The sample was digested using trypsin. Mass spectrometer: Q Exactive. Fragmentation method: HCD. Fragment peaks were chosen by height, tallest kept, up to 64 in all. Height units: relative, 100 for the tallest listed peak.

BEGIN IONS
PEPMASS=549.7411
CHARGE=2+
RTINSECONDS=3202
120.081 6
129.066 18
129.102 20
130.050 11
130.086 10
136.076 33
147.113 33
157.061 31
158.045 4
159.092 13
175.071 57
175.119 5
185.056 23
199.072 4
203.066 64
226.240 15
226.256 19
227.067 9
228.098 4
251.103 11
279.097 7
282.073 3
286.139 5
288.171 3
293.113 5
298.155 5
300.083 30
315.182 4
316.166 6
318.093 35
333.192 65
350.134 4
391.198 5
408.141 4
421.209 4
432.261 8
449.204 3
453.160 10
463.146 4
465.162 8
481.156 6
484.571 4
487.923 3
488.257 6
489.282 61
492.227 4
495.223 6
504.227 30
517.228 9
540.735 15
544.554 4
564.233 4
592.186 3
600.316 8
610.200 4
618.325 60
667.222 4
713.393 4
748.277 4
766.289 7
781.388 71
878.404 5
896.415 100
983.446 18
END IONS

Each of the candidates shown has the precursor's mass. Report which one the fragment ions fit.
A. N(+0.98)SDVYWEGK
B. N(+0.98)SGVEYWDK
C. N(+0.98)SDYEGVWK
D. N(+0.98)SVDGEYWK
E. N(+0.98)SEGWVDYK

Which one? C, N(+0.98)SDYEGVWK.

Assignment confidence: 0.99
Identified fragments:
147.113: y1
333.192: y2
432.261: y3
489.282: y4
618.325: y5
781.388: y6
391.198: y6^2+
896.415: y7
983.446: y8
492.227: y8^2+
203.066: b2
318.093: b3
481.156: b4
610.200: b5
667.222: b6
766.289: b7
129.102: y1-H2O
130.086: y1-NH3
315.182: y2-H2O
316.166: y2-NH3
600.316: y5-H2O
878.404: y7-H2O
185.056: b2-H2O
300.083: b3-H2O
463.146: b4-H2O
592.186: b5-H2O
748.277: b7-H2O
175.071: a2
453.160: a4
540.735: p-H2O^2+
251.103: internal DY-CO
279.097: internal DY
286.139: internal EGV
293.113: internal YE
350.134: internal YEG
408.141: internal DYE
449.204: internal YEGV
465.162: internal DYEG
136.076: immonium Y
159.092: immonium W